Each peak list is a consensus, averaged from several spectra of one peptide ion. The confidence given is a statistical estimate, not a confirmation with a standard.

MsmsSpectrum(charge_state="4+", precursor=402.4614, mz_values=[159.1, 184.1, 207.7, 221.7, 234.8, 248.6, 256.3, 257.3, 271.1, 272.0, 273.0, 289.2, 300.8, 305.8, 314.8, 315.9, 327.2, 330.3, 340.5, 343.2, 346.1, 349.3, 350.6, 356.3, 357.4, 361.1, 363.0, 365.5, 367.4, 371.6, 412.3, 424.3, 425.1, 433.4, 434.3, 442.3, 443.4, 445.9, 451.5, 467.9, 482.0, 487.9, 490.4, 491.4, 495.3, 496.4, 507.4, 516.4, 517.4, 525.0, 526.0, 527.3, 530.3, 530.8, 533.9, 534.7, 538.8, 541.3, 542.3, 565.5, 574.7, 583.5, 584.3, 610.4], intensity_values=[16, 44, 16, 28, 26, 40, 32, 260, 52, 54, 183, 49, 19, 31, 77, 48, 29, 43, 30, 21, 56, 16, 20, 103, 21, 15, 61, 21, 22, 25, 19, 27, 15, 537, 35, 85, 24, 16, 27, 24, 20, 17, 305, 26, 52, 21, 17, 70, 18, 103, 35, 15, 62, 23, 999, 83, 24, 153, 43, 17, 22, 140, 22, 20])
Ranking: {"RVWVSNPSWPNHK": "99%"}
Mods: none | Elemental formula: C74H107N23O18 | Theoretical neutral mass: 1605.8164 Da | Explained intensity: 57% | Residues the ladder does not order: R1-V2, P7-W9, P10-K13
Annotation: 495.3 y4, 433.4 y7^2 +PSW, 490.4 y8^2 +N, 533.9 y9^2 +S, 356.3 y9^3, 583.5 y10^2 +V, 256.3 b2 +RV, 442.3 b3 +W, 541.3 b4 +V, 525.0 y9-H2O^2, 443.4 b3 iso1, 496.4 y4 iso1, 542.3 b4 iso1

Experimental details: Sampled organism(s): Escherichia coli. Ions fragmented via CID. Fragment m/z values are accurate only to about 0.5.